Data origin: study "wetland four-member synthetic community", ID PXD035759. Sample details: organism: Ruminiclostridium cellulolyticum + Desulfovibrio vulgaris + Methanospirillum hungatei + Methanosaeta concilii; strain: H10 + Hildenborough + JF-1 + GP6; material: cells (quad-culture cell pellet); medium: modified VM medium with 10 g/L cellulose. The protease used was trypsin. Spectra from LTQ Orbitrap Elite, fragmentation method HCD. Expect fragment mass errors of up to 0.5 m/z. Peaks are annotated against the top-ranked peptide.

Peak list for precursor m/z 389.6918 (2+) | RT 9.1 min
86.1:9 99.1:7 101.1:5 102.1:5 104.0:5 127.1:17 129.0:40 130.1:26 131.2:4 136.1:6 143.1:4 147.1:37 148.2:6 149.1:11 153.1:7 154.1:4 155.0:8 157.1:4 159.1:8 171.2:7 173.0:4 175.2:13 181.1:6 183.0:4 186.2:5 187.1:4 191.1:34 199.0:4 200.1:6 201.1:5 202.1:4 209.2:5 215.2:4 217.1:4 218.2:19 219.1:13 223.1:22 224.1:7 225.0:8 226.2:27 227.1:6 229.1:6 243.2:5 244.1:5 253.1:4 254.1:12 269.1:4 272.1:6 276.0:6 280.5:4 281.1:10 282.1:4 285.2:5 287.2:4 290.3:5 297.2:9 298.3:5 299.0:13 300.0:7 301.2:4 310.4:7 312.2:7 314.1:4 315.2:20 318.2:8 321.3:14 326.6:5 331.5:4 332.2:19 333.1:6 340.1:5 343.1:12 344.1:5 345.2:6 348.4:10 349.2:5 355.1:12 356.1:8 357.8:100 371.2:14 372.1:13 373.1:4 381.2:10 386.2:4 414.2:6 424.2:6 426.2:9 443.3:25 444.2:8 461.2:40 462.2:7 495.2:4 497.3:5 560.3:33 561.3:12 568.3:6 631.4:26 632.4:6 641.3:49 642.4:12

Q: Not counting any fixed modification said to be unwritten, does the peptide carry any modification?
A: Yes, the peptide has oxidation on M1.

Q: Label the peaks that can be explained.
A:
  129.0 y1-H2O
  147.1 y1
  191.1 a2
  200.1 y2-H2O
  218.2 y2
  219.1 b2
  290.3 a3
  315.2 y3-NH3
  318.2 b3
  332.2 y3
  443.3 y4-H2O
  461.2 y4
  462.2 y4 isotope
  560.3 y5
  631.4 y6

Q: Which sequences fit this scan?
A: M[Oxidation]AVENAK (confidence 0.99)